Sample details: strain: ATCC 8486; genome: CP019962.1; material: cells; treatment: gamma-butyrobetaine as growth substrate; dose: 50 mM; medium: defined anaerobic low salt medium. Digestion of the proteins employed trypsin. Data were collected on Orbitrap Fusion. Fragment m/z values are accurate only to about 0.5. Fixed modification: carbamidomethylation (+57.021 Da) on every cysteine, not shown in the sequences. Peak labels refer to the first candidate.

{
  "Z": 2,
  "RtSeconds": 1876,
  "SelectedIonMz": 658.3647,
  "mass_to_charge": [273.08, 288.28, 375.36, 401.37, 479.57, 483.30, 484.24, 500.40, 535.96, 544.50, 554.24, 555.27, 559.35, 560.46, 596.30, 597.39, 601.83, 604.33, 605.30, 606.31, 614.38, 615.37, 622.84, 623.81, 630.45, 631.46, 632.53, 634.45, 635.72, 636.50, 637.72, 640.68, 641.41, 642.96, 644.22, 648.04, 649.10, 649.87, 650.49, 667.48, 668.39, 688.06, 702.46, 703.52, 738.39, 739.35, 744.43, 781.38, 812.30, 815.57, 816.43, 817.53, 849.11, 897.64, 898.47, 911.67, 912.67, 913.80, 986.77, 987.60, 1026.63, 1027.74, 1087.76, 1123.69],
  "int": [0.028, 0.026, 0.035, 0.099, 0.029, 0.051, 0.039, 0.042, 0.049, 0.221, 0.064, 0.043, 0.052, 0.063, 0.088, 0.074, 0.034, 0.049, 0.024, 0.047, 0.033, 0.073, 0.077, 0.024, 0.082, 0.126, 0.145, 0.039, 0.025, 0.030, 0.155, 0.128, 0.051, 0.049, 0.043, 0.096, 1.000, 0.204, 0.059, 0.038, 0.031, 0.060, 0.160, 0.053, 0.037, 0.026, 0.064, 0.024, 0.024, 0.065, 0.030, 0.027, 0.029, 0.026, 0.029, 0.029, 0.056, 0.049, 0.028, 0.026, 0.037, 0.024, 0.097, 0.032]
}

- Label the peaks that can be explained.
  * 288.28 = y2 +LR
* 401.37 = y3 +L
* 500.40 = y4 +V
* 615.37 = y5 +D
* 702.46 = y6 +S
* 815.57 = y7 +L
* 1087.76 = y10 +TGN
* 544.50 = y10++
* 614.38 = b6
* 911.67 = y8-H2O
* 912.67 = y8-NH3
* 596.30 = b6-H2O
* 898.47 = b9-NH3
* 1123.69 = b11-H2O
* 649.10 = precursor-H2O++
* 703.52 = y6 iso1

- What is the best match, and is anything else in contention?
  EVTGNLSDVLLR (prob. 99%)

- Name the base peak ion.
  At m/z 649.10 the ion is precursor-H2O++, which denotes the whole peptide after loss of water.

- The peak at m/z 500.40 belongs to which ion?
  The ion at m/z 500.40 is y4, corresponding to the last 4 residues (VLLR), charge 1+.

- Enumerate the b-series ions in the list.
  b6.